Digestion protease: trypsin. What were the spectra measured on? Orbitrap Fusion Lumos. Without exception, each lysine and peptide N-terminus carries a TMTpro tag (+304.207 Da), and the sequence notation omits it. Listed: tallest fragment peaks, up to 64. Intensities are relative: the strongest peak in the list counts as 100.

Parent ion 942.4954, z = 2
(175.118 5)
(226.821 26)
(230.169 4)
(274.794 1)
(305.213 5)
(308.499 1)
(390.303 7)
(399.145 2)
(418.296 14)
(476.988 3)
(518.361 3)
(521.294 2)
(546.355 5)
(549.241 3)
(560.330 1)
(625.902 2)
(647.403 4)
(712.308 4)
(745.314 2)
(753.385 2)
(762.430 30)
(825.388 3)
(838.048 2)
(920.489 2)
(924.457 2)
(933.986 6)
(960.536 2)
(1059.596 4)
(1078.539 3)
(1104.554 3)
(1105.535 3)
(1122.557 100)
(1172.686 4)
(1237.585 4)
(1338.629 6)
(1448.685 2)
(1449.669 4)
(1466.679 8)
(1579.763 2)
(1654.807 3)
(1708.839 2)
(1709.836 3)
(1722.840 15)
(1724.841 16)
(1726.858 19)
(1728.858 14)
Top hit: LQTDPTVIYGMGER
Estimated probability: 99%
Competing matches: n/a
Modifications: only the fixed ones; Elemental formula: C76[13C]7H135N19[15N]2O26S; Precursor error: -1.1 ppm; Bond coverage: 9 of 13; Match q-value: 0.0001; Neutral mass: 1882.976 Da
Peak assignments: y(10) at 1122.557, b(4) at 762.430, b(1) at 418.296, y(13) at 1466.679, a(1) at 390.303, y(12) at 1338.629, p-NH3(2+) at 933.986, b(2) at 546.355, cleaved tag at 305.213, y(1) at 175.118, y(11) at 1237.585, b(7) at 1059.596, b(8) at 1172.686, y(6) at 712.308, y(13)-NH3 at 1449.669, b(3) at 647.403, y(7) at 825.388, y(10)-H2O at 1104.554, y(10)-NH3 at 1105.535, a(2) at 518.361, y(5) at 549.241, y(13)-H2O at 1448.685, y(8) at 924.457, b(6) at 960.536